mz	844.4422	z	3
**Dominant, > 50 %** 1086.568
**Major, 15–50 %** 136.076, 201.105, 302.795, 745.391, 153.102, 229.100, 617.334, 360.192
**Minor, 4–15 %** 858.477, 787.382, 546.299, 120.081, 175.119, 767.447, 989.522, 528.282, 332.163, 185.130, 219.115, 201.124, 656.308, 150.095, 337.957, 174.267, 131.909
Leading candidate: LASNMGVNPAYLTIPMLQASNLGR - 90%
Formula: C110H183N31O33S2
Precursor mass error: +0.5 ppm
Bond coverage: 9 of 23
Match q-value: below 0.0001
Species: Proteus mirabilis
Neutral mass: 2530.305 Da
Residues whose order the peaks leave open: L1-A2, S3-N8, P9-I14, S20-G23
Peak identities: imm(Y) (136.076) | y1 (175.119) | b2 (185.130) | internal-PM-CO (201.105) | internal-PM (229.100) | internal-PAY (332.163) | y5-H2O (528.282) | y5 (546.299) | y6 (617.334) | b7-NH3 (656.308) | y7 (745.391) | b8 (787.382) | y8 (858.477) | y9 (989.522) | y10 (1086.568)

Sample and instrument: Organisms in this study: Candida albicans and Proteus mirabilis HI4320. The sample: strain: HI4320; medium: KBM cell culture medium; treatment: none (unconditioned medium); time: 5 h. Proteins were proteolysed with trypsin. The instrument in this experiment was Q Exactive HF.